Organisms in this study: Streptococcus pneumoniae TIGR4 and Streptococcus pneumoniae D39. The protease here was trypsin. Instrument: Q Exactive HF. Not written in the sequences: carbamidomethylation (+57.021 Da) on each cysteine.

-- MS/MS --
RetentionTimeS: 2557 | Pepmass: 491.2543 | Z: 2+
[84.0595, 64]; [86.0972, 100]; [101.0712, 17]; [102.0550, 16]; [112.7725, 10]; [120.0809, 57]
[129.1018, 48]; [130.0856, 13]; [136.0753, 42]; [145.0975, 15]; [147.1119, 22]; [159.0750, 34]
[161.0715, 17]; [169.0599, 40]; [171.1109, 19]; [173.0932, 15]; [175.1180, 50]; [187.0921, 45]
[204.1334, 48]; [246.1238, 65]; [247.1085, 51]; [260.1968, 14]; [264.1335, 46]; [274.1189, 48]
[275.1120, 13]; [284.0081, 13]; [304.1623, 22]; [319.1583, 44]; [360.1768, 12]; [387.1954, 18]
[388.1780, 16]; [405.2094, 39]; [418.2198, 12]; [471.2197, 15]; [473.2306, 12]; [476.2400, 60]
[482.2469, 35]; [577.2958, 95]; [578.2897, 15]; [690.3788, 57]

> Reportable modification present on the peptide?
Nope.

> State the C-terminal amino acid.
Arginine [R].

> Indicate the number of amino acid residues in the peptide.
A total of 8 residues.

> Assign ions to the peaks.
{"imm L/I": 86.0972, "a1": 101.0712, "imm E": 102.0550, "imm Y": 136.0753, "TA-CO internal": 145.0975, "TA internal": 173.0932, "y1": 175.1180, "a2": 264.1335, "b2-H2O": 274.1189, "y2": 304.1623, "b3-H2O": 387.1954, "y3-NH3": 388.1780, "b3": 405.2094, "y7-H2O 2+": 418.2198, "y4": 476.2400, "precursor-H2O 2+": 482.2469, "b5": 577.2958, "y6": 690.3788}

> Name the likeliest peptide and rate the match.
1) QYLTATER (confident, 99%)

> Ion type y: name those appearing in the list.
y1, y2, y4 and y6.

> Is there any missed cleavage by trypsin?
Zero.

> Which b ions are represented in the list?
b3 and b5.

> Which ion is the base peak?
Assignment for m/z 86.0972: imm L/I, i.e. the immonium ion of leucine or isoleucine.